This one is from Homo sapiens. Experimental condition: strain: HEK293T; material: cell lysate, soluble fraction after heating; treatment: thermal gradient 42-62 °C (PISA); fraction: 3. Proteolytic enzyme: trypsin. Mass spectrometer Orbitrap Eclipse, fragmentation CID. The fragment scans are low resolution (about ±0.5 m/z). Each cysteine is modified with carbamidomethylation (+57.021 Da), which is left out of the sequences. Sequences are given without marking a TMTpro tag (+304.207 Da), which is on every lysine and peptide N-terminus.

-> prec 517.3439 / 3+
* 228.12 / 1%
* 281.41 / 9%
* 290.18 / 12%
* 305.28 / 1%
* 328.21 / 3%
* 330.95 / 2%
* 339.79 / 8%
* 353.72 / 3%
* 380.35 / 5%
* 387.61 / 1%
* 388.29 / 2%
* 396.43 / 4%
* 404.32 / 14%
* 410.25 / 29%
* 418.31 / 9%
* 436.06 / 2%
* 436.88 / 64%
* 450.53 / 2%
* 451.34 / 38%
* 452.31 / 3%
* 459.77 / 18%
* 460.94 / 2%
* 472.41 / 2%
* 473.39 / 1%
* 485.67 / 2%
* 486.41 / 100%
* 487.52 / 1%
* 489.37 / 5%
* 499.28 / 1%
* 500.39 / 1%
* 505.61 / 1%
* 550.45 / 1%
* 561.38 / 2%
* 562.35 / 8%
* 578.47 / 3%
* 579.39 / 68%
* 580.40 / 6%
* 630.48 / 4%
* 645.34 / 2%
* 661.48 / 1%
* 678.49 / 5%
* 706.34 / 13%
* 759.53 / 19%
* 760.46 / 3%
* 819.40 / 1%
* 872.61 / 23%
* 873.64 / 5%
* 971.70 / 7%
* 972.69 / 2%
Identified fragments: {"y2++": 290.18, "y3++": 339.79, "b4++": 380.35, "y4++": 396.43, "b1": 418.31, "b5++": 436.88, "y1": 451.34, "y1 M+1": 452.31, "b6++": 486.41, "y2-H2O": 561.38, "y2-NH3": 562.35, "y2": 579.39, "y2 M+1": 580.40, "b3": 630.48, "y3": 678.49, "b4": 759.53, "b4 M+1": 760.46, "b5": 872.61, "b5 M+1": 873.64, "b6": 971.70, "b6 M+1": 972.69}
Match: LLVELVQK
Chance of being right: 99%
Molecular formula: C60[13C]14H130N12[15N]4O18
Monoisotopic mass: 1549.0100 Da
Mass error: -0.1 ppm
Explained intensity: 76%
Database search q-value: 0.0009
Protein: DnaJ homolog subfamily C member 1 (DNAJC1, Q96KC8)
Residues: 541-548